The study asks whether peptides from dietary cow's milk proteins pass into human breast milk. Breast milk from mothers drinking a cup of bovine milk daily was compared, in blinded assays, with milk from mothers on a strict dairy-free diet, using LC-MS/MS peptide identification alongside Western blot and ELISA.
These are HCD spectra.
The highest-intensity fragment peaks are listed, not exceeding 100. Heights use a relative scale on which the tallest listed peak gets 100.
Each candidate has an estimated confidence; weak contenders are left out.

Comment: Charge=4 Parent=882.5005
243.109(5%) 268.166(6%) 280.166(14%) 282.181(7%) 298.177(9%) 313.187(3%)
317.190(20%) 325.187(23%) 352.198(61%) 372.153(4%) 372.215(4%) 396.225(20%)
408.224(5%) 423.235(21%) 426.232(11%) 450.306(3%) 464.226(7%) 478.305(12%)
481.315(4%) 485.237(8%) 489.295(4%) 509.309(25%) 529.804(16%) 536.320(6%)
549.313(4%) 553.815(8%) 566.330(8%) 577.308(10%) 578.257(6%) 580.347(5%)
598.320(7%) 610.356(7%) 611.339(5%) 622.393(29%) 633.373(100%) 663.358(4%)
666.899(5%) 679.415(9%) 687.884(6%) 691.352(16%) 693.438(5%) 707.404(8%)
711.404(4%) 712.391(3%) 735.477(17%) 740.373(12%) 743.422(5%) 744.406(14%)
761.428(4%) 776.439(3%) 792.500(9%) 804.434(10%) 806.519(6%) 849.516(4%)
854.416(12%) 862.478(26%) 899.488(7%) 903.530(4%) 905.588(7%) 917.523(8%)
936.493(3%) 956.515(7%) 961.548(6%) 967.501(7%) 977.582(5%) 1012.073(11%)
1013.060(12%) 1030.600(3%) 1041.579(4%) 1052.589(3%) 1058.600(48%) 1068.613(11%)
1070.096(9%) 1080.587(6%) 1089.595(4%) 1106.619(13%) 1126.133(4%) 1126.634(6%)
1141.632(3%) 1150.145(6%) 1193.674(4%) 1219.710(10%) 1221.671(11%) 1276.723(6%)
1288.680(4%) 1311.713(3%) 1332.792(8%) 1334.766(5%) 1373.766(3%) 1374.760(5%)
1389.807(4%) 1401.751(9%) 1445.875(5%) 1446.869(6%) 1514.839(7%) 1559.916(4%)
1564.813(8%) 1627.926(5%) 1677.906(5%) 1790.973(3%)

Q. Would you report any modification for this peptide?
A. No, none to report.

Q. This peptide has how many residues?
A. Residue count: 32.

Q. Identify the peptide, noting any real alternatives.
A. AVPVQALLLNQELLLNPTHQIYPVTQPLAPVH
Certainty: 99%
Alternative assignments: none found

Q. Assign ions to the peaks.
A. 633.373 -> y6, 352.198 -> y3, 1058.600 -> y10, 622.393 -> internal PVQALL, 862.478 -> y8, 509.309 -> internal PVQAL, 325.187 -> internal PVQ, 423.235 -> y4, 396.225 -> internal PVQA, 317.190 -> y6²⁺, 529.804 -> y10²⁺, 280.166 -> internal PVT-H2O, 744.406 -> y7-NH3, 740.373 -> internal PTHQIY, 1013.060 -> y18²⁺, 478.305 -> internal PLAPV, 426.232 -> internal LNPT, 1221.671 -> y11, 577.308 -> internal PTHQI, 298.177 -> internal PVT, 792.500 -> b8, 679.415 -> b7, 485.237 -> internal LNQE, 566.330 -> b6, 282.181 -> internal PLA, 905.588 -> b9, 899.488 -> y16²⁺, 464.226 -> internal PTHQ, 956.515 -> y17²⁺, 1276.723 -> b12, 961.548 -> y9, 1126.634 -> y20²⁺ 13C, 536.320 -> y5, 268.166 -> b3, 1627.926 -> b30-H2O²⁺, 611.339 -> y11²⁺, 243.109 -> internal NQ, 1389.807 -> b13, 372.153 -> internal NQE, 1126.133 -> y20²⁺, 761.428 -> y7, 1041.579 -> y10-NH3, 1311.713 -> y23²⁺, 313.187 -> internal QAL

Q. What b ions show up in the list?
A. b3, b6, b7, b8, b9, b12 and b13.

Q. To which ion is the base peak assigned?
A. At m/z 633.373: y6, corresponding to the last 6 residues (PLAPVH), charge 1+.

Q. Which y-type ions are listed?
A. y3, y4, y5, y6, y7, y8, y9, y10, y11, y16, y17, y18, y20 and y23.

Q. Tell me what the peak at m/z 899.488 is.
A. m/z 899.488 is assigned as y16²⁺, that is, the last 16 residues (PTHQIYPVTQPLAPVH), charge 2+.